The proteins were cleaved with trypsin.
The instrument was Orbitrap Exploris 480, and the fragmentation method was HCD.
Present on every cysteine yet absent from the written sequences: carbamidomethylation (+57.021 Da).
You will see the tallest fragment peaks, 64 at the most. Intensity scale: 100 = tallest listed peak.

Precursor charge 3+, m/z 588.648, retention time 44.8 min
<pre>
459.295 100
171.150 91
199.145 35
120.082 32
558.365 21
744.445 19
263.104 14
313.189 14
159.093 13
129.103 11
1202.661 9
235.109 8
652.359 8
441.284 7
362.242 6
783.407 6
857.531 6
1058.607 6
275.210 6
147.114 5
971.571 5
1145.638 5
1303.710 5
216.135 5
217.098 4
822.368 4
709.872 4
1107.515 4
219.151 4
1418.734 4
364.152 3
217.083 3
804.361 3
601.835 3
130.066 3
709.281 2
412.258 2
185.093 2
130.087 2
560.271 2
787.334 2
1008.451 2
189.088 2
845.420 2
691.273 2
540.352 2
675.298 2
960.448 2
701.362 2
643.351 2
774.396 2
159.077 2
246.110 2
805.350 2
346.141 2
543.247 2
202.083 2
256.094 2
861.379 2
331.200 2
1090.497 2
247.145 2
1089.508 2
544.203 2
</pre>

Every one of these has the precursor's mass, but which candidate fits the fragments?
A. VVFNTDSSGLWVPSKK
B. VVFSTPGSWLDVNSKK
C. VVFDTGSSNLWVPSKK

The answer is C. Matches (b and y ions) = 11 for A, 7 for B and 18 for C.

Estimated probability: 99%
Assigned peaks: y4 459.295, a2 171.150, b2 199.145, immonium F 120.082, y5 558.365, y6 744.445, int FD 263.104, int PSK 313.189, immonium W 159.093, y1-H2O 129.103, y11 1202.661, int FD-CO 235.109, y12^2+ 652.359, y4-H2O 441.284, y3 362.242, y14^2+ 783.407, y7 857.531, y9 1058.607, y2 275.210, y1 147.114, y8 971.571, y10 1145.638, y12 1303.710, int SK 216.135, y13^2+ 709.872, int VF-CO 219.151, y13 1418.734, int FDT 364.152, int DT 217.083, y11^2+ 601.835, int VPSK 412.258, int PS 185.093, y1-NH3 130.087, int DT-CO 189.088, y5-H2O 540.352, y13-NH3^2+ 701.362, y12-H2O^2+ 643.351, y14-H2O^2+ 774.396, int TG 159.077, int TGS 246.110, int FDT-H2O 346.141, int SN 202.083, int VF 247.145